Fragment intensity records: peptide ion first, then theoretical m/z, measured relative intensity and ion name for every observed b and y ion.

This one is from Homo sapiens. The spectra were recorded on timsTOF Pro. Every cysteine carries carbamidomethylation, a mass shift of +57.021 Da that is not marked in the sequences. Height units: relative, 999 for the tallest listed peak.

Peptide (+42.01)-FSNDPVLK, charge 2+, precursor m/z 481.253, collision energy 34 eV
260.197 918 y2
359.265 999 y3
391.161 747 b3
571.345 963 y5
603.241 792 b5
702.309 396 b6
815.393 396 b7

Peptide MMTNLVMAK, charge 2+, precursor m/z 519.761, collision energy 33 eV
218.150 999 y2
349.190 929 y3
448.259 941 y4
561.343 732 y5
591.263 685 b5
675.386 767 y6
776.433 941 y7
907.474 441 y8

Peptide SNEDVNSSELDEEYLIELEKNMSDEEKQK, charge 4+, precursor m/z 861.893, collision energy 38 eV
331.125 588 b3
446.152 437 b4
659.263 571 b6
683.319 831 y11++
746.295 537 b7
776.378 395 y6
804.383 999 y13++
860.925 663 y14++
863.411 974 y7
917.467 277 y15++
998.998 520 y16++
1063.520 269 y17++
1185.554 613 y19++
1350.134 403 y22++
1365.631 453 y11

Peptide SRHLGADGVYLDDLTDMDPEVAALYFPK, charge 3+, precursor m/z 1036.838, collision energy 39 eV
554.297 678 y4
642.820 778 b12++
700.334 671 b13++
756.876 357 b14++
798.884 185 y14++
807.400 621 b15++
809.456 371 y7
864.913 999 b16++
893.459 143 b9
908.524 471 y8
930.433 64 b17++
987.947 742 b18++
1036.473 706 b19++
1037.567 571 y9
1108.527 485 y19++
1134.619 500 y10
1169.606 407 b11
1186.572 328 y21++
1249.646 321 y11
1399.660 350 b13

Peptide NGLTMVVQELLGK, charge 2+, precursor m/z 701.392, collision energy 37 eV
204.134 999 y2
285.156 618 b3
317.218 555 y3
386.203 867 b4
430.302 284 y4
517.244 964 b5
559.345 465 y5
616.312 437 b6
687.404 631 y6
715.381 520 b7
786.472 798 y7
885.540 527 y8
972.482 361 b9
1016.581 597 y9
1117.629 763 y10
1198.650 569 b11

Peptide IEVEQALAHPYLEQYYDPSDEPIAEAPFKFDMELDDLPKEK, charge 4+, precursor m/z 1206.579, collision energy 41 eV
599.304 528 b5
729.414 605 y6
783.425 317 b7
811.415 913 b14++
844.441 355 y7
854.462 836 b8
892.946 701 b15++
1118.564 999 y19++
1364.721 115 b12

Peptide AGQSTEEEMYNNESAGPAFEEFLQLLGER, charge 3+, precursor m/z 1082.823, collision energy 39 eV
304.162 767 y2
344.156 425 b4
361.183 644 y3
445.204 580 b5
474.267 651 y4
574.247 58 b6
587.351 483 y5
617.327 774 y10++
703.289 516 b7
715.410 509 y6
774.906 599 y13++
803.417 857 y14++
828.494 406 y7
832.332 297 b8
838.936 651 y15++
963.372 470 b9
975.562 503 y8
1003.995 574 y18++
1104.605 400 y9
1126.436 458 b10
1142.548 999 y20++
1354.522 200 b12
1483.564 148 b13
1548.806 264 y13
1698.655 271 b16

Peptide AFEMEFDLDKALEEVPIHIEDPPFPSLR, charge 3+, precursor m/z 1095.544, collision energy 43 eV
348.155 804 b3
479.196 681 b4
654.341 999 y11++
755.307 398 b6
759.409 575 y13++
770.355 690 b13++
808.943 557 y14++
813.462 919 y7
928.489 645 y8
983.418 80 b8
1057.531 212 y9
1208.150 690 y21++
1236.586 477 b21++

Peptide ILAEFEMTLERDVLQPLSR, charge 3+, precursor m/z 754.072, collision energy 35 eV
472.288 235 y4
542.317 284 y9++
574.324 318 b5
600.346 227 y5
606.838 348 y10++
713.430 231 y6
713.904 265 y12++
779.424 257 y13++
812.499 98 y7
834.407 72 b7
843.946 185 y14++
917.480 620 y15++
982.001 458 y16++
1017.520 999 y17++
1074.062 337 y18++